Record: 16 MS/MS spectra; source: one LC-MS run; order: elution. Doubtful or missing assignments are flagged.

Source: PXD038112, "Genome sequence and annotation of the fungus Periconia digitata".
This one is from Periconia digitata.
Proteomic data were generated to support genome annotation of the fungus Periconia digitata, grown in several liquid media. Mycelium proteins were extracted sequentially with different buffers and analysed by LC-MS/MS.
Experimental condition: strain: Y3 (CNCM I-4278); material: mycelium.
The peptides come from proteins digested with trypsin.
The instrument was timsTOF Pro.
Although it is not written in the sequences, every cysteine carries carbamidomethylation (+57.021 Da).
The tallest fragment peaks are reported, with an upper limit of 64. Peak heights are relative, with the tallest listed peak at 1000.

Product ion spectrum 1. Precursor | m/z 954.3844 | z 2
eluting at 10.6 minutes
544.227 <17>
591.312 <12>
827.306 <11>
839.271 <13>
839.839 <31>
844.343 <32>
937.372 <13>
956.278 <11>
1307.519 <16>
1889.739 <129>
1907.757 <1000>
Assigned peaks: 1307.519 y11 | 544.227 b5 | 844.343 b8 +GDQ | 827.306 b8-17
Call: TEQANGDQDDDENTDLK
P(correct): 60%

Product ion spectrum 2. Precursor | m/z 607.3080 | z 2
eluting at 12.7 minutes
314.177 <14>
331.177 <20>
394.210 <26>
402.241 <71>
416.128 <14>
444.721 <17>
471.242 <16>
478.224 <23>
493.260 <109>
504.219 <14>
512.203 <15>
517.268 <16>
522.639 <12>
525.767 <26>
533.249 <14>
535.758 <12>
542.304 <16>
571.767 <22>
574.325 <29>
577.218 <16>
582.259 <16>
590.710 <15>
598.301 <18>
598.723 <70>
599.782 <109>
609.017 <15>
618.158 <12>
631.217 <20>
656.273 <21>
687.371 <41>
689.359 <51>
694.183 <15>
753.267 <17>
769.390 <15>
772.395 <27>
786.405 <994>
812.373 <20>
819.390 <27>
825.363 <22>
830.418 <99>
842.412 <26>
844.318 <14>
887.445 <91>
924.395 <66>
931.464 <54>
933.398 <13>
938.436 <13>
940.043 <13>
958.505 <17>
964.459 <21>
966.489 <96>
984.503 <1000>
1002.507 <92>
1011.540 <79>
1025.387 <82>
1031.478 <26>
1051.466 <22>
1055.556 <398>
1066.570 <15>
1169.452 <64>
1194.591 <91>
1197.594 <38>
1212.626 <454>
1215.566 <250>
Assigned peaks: 402.241 y4 | 574.325 y6 +TA | 689.359 y7 +D | 786.405 y8 +P | 887.445 y9 +T | 984.503 y10 +P | 1055.556 y11 +A | 812.373 b9 | 314.177 y3-17 | 769.390 y8-17 | 966.489 y10-18 | 964.459 b11-18 | 598.301 precursor-18^2
Call: SAAPTPDTAAVGR
P(correct): 99%
Molecular formula: C50H84N16O19
Calculated monoisotopic mass: 1212.6099 Da
Bonds covered: 7 of 12
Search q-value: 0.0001
From protein: Uncharacterized protein (PDIGIT_LOCUS13612, A0A9W4UT11)

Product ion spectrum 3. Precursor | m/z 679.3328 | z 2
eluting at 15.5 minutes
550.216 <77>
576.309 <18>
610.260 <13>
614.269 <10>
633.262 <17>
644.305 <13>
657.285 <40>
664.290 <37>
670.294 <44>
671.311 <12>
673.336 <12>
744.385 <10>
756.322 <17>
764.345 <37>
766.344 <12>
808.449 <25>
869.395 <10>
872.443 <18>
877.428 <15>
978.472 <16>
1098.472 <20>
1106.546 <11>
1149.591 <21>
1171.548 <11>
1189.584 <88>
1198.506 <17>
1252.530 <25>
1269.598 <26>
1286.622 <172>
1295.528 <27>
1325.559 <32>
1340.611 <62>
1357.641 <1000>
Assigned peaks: 1106.546 y10
Call: HNEDSEVSILSK
P(correct): 60%

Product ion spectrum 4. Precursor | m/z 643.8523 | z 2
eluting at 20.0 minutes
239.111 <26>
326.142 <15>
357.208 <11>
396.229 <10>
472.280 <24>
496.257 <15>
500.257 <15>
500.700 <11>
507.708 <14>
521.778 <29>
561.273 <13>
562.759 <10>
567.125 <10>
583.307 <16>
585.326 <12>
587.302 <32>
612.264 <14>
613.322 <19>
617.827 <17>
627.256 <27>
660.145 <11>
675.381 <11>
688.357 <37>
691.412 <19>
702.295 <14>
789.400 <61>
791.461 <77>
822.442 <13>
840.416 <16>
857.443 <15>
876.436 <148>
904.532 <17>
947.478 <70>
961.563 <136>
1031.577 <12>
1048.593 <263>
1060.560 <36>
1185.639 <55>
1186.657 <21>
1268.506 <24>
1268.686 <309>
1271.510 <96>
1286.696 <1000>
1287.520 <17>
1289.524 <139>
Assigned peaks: 791.461 y7 | 396.229 y7^2 | 904.532 y8 +L | 961.563 y9 +G | 1048.593 y10 +S | 1185.639 y11 +H | 239.111 b2 +TH | 326.142 b3 +S | 496.257 b5 +GL | 472.280 y4-18 | 1031.577 y10-17 | 1286.696 precursor
Call: THSGLTSLITTR
P(correct): 90%
Molecular formula: C54H95N17O19
Calculated monoisotopic mass: 1285.6990 Da
Bonds covered: 5 of 11
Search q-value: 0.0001
From protein: Ferric oxidoreductase domain-containing protein (PDIGIT_LOCUS15664, A0A9W4XZG1)

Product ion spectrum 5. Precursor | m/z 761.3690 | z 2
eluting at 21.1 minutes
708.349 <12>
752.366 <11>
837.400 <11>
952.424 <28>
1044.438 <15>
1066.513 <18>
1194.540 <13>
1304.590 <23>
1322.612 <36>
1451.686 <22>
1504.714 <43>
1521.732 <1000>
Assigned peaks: 708.349 y6 | 837.400 y7 +E | 952.424 y8 +D | 1194.540 y10 +EL | 1322.612 y11 +Q | 1044.438 b9 | 1304.590 y11-18 | 752.366 precursor-18^2 | 1521.732 precursor
Call: AKQELDEDDLAFK
P(correct): 90%
Molecular formula: C66H104N16O25
Calculated monoisotopic mass: 1520.7359 Da
Bonds covered: 6 of 12
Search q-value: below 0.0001
From protein: Uncharacterized protein (PDIGIT_LOCUS536, A0A9W4XGB7)

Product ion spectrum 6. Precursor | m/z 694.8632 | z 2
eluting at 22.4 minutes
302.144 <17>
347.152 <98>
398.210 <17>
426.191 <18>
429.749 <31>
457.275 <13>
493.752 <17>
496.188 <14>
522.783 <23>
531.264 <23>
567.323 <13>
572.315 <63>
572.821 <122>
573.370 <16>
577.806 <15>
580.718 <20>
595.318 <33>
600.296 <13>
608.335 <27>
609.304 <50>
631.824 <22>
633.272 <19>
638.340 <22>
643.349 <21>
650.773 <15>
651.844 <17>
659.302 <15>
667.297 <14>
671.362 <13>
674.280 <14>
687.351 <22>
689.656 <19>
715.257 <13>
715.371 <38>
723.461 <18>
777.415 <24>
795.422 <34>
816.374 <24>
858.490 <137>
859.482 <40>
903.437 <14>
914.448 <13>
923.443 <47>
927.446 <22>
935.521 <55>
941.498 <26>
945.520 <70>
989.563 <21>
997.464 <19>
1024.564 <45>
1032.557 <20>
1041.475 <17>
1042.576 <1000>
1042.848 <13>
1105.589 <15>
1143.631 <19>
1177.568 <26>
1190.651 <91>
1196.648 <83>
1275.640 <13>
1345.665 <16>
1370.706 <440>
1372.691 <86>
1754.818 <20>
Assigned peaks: 858.490 y8 | 429.749 y8^2 | 945.520 y9 +S | 1042.576 y10 +P | 1143.631 y11 +T | 572.315 y11^2 | 347.152 b4 | 1024.564 y10-18 | 1196.648 y12-18 | 923.443 b10-18
Call: SSATPSPELALSTK
P(correct): 90%
Molecular formula: C59H101N15O23
Calculated monoisotopic mass: 1387.7195 Da
Bonds covered: 4 of 13
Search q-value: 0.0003
From protein: Autophagy-related protein (PDIGIT_LOCUS11977, A0A9W4XV41)

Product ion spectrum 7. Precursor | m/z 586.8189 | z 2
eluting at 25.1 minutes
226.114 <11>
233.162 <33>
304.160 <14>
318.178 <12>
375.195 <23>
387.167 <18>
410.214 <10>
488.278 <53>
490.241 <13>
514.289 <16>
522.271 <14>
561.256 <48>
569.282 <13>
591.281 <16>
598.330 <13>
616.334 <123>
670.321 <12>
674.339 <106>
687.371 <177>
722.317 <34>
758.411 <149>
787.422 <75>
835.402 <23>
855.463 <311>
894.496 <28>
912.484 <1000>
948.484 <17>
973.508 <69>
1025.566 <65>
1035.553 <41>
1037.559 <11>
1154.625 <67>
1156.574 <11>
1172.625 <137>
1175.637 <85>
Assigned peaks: 304.160 y2 +ER | 375.195 y3 +A | 488.278 y4 +L | 616.334 y5 +Q | 687.371 y6 +A | 758.411 y7 +A | 855.463 y8 +P | 912.484 y9 +G | 1025.566 y10 +I | 318.178 b3 +FIG | 598.330 y5-18 | 233.162 a2 | 1172.625 precursor
Call: FIGPAAQLAER
P(correct): 99%
Molecular formula: C53H85N15O15
Calculated monoisotopic mass: 1171.6350 Da
Bonds covered: 9 of 10
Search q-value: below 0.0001
From protein: Mannitol-1-phosphate 5-dehydrogenase (PDIGIT_LOCUS10693, A0A9W4XR37)

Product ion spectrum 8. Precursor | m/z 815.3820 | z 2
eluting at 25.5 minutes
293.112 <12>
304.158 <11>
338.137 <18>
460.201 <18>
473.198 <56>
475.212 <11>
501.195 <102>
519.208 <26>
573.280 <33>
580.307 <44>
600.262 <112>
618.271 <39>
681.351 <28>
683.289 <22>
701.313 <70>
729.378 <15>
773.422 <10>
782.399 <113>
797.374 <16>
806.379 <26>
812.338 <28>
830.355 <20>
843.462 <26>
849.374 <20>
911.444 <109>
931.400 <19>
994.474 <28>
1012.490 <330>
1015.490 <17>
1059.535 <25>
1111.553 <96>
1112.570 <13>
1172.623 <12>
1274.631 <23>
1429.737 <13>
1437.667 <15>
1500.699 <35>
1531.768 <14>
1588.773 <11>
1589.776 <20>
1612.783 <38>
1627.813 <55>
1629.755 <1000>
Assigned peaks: 304.158 y2 +ER | 580.307 y4 +YI | 681.351 y5 +T | 782.399 y6 +T | 911.444 y7 +E | 1012.490 y8 +T | 1111.553 y9 +V | 1274.631 y10 +Y | 1500.699 y12 +PE | 519.208 b4 | 618.271 b5 +V | 994.474 y8-18 | 338.137 b3-18 | 501.195 b4-18 | 600.262 b5-18 | 701.313 b6-18 | 830.355 b7-18 | 931.400 b8-18 | 806.379 precursor-18^2 | 1629.755 precursor | 293.112 int(EY)
Call: EPEYVTETTYIER
P(correct): 99%
Molecular formula: C72H108N16O27
Calculated monoisotopic mass: 1628.7570 Da
Bonds covered: 9 of 12
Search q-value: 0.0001
From protein: Mitochondrial glycine transporter (PDIGIT_LOCUS828, A0A9W4XGL9)

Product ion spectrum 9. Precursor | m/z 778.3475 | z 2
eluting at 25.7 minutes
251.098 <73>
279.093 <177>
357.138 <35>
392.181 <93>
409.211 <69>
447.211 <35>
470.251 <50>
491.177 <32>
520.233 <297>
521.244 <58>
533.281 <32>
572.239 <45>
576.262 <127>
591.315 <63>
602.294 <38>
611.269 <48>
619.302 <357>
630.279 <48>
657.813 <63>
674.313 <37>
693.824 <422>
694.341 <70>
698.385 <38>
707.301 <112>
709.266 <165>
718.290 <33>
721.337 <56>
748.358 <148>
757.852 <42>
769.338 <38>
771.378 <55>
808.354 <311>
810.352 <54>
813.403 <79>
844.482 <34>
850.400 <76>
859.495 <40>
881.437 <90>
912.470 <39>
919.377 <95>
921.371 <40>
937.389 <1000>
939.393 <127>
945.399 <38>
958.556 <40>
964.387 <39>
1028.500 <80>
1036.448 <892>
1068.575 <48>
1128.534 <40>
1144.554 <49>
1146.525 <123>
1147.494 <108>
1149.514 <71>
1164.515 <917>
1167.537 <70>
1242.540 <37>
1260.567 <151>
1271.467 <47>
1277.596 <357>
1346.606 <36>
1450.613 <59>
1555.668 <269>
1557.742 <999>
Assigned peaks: 447.211 y4 | 576.262 y5 +E | 707.301 y6 +M | 808.354 y7 +T | 937.389 y8 +E | 1036.448 y9 +V | 1164.515 y10 +Q | 1277.596 y11 +I | 279.093 b2 +DY | 392.181 b3 +I | 520.233 b4 +Q | 619.302 b5 +V | 748.358 b6 +E | 919.377 y8-18 | 1146.525 y10-18 | 1147.494 y10-17 | 1260.567 y11-17 | 602.294 b5-17 | 251.098 a2 | 591.315 a5 | 769.338 precursor-18^2 | 491.177 int(ETME)
Call: DYIQVETMEGENK
P(correct): 99%
Molecular formula: C65H102N16O26S
Calculated monoisotopic mass: 1554.6872 Da
Bonds covered: 8 of 12
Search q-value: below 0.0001
From protein: ubiquitinyl hydrolase 1 (PDIGIT_LOCUS2597, A0A9W4U475)

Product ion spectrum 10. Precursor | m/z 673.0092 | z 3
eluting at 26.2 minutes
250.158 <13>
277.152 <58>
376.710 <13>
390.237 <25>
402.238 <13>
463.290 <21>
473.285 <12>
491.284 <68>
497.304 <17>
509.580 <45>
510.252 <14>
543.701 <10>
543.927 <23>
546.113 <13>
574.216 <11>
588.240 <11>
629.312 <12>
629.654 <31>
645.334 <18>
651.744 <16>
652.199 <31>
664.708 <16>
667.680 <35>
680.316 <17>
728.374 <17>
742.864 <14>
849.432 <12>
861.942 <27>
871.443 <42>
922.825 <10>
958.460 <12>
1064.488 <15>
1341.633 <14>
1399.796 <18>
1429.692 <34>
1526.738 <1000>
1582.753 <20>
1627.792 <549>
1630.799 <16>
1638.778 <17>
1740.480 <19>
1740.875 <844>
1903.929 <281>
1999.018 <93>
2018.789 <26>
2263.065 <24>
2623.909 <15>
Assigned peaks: 402.238 y3 +QVR | 1429.692 y12 | 1526.738 y13 +P | 1627.792 y14 +T | 1740.875 y15 +L | 1903.929 y16 +Y | 277.152 b2 +IY | 390.237 b3 +L | 491.284 b4 +T | 1341.633 y11-17 | 861.942 y15-18^2 | 463.290 a4
Call: IYLTPALQAEEDRDQVR
P(correct): 90%
Molecular formula: C87H141N25O30
Calculated monoisotopic mass: 2016.0276 Da
Bonds covered: 6 of 16
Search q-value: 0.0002
From protein: NADH dehydrogenase [ubiquinone] 1 alpha subcomplex subunit 13 (PDIGIT_LOCUS12244, A0A9W4UQ62)

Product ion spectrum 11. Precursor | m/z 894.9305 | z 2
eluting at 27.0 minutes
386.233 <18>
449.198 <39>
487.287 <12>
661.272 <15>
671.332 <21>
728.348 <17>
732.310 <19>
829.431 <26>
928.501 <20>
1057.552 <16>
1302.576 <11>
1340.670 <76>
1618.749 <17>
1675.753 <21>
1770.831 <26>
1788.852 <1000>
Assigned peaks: 386.233 y4 | 487.287 y5 +T | 829.431 y8 +NEV | 928.501 y9 +V | 1057.552 y10 +E | 1340.670 y13 +PDA | 728.348 y14^2 +D | 1618.749 y15 +Y | 1675.753 y16 +G | 449.198 b4 | 661.272 b6 +PD | 732.310 b7 +A | 1302.576 b12 | 1788.852 precursor
Call: LGYDPDAEVNEVTPAAK
P(correct): 99%
Molecular formula: C78H121N19O29
Calculated monoisotopic mass: 1787.8578 Da
Bonds covered: 10 of 16
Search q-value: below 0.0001
From protein: Arf-GAP domain-containing protein (PDIGIT_LOCUS10279, A0A9W4UJL5)

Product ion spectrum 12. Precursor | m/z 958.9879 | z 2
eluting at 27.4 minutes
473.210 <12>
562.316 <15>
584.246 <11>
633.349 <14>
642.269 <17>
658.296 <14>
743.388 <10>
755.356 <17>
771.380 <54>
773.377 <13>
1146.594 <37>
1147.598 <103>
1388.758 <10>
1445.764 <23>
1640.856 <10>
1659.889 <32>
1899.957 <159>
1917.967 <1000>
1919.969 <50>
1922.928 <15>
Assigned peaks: 562.316 y5 | 633.349 y6 +A | 1146.594 y11 | 473.210 b4 | 658.296 b7 +GAG | 771.380 b8 +L | 584.246 b6-17 | 743.388 a8
Call: QCAIGAGLPESTVATTVNK
P(correct): 90%
Molecular formula: C80H137N23O29S
Calculated monoisotopic mass: 1915.9673 Da
Bonds covered: 5 of 18
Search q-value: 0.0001
From protein: acetyl-CoA C-acetyltransferase (PDIGIT_LOCUS2014, A0A9W4U300)

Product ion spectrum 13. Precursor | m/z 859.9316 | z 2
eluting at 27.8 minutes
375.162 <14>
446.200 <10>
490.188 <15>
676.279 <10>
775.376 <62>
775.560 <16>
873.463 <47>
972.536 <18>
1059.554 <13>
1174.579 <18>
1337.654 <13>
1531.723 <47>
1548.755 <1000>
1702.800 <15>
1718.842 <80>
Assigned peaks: 873.463 y8 | 972.536 y9 +V | 1059.554 y10 +S | 1174.579 y11 +D | 1337.654 y12 +Y | 1548.755 y14 +PN | 1531.723 y14-17 | 1718.842 precursor | 375.162 int(PNY) | 490.188 int(PNYD)
Call: AVPNYDSVENGEAIIK
P(correct): 90%
Molecular formula: C75H119N19O27
Calculated monoisotopic mass: 1717.8523 Da
Bonds covered: 6 of 15
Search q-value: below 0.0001
From protein: Peroxisomal hydratase-dehydrogenase-epimerase (PDIGIT_LOCUS10163, A0A9W4XTI1)

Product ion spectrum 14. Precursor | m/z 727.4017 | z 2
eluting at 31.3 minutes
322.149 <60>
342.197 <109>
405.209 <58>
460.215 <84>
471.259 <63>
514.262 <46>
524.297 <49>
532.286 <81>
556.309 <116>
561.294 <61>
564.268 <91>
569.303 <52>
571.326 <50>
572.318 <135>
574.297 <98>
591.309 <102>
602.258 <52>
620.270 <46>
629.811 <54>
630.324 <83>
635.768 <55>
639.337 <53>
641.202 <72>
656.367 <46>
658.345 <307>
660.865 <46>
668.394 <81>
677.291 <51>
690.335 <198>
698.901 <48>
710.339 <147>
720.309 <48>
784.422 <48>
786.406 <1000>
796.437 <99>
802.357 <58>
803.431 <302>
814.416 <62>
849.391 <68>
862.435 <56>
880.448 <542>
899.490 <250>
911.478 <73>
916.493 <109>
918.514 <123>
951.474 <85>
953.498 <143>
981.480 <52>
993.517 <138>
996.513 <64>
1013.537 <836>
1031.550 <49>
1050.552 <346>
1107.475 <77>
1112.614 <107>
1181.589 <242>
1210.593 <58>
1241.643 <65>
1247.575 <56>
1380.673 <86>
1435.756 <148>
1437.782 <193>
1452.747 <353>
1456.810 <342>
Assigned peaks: 571.326 y5 | 658.345 y6 +S | 786.406 y8 +GA | 899.490 y9 +L | 1013.537 y10 +N | 1112.614 y11 +V | 1241.643 y12 +E | 342.197 b3 +VLE | 668.394 b6 +VNL | 796.437 b8 +GA | 996.513 y10-17
Call: VLEVNLGASPADLR
P(correct): 99%
Molecular formula: C63H108N18O21
Calculated monoisotopic mass: 1452.7936 Da
Bonds covered: 7 of 13
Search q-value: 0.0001
From protein: Dynein heavy chain, cytoplasmic (PDIGIT_LOCUS1731, A0A9W4U3R9)

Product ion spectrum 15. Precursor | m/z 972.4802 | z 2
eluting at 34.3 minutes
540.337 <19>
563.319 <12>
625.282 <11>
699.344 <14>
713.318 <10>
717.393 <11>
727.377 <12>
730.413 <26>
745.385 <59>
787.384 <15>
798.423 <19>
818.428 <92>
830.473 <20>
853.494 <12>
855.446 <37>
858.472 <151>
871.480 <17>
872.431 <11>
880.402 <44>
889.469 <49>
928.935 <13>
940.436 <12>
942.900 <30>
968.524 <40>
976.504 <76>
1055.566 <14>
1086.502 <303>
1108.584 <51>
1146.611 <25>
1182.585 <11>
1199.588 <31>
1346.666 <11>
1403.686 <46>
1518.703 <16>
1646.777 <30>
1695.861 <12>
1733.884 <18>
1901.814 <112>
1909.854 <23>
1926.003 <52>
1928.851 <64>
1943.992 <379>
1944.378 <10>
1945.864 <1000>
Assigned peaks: 787.384 y7 | 1086.502 y10 +PSD | 1199.588 y11 +I | 1346.666 y12 +F | 1403.686 y13 +G | 1518.703 y14 +D | 1646.777 y15 +Q | 745.385 b7 | 858.472 b8 +I | 727.377 b7-18 | 717.393 a7 | 830.473 a8
Call: ALIQDGFIPSDSPEDIAR
P(correct): 90%
Molecular formula: C85H134N22O30
Calculated monoisotopic mass: 1942.9636 Da
Bonds covered: 7 of 17
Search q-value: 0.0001
From protein: SEC7 domain-containing protein (PDIGIT_LOCUS282, A0A9W4U0N3)

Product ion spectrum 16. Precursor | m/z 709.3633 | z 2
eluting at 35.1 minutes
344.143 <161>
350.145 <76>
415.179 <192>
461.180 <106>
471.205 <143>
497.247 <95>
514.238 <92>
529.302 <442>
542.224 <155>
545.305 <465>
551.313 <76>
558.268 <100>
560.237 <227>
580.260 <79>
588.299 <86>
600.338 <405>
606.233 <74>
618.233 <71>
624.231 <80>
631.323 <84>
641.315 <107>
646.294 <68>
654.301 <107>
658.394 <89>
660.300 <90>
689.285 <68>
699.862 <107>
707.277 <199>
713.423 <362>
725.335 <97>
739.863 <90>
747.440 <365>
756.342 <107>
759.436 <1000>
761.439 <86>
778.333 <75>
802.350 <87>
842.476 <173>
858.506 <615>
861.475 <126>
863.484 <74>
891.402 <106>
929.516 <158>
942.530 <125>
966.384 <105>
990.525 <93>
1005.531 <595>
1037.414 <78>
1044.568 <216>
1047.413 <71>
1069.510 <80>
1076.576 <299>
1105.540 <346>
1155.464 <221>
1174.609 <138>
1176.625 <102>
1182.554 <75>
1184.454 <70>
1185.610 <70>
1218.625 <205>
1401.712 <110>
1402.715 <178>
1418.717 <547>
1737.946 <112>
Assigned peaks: 545.305 y5 | 658.394 y6 +I | 759.436 y7 +T | 858.506 y8 +V | 1044.568 y10 +DA | 588.299 y11^2 +M | 560.237 b5 | 542.224 b5-18
Call: EIMDAVTIPVMAK
P(correct): 90%
Molecular formula: C62H108N14O19S2
Calculated monoisotopic mass: 1416.7357 Da
Bonds covered: 6 of 12
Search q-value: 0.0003
From protein: pyridoxal 5'-phosphate synthase (glutamine hydrolyzing) (PDIGIT_LOCUS6330, A0A9W4XUF9)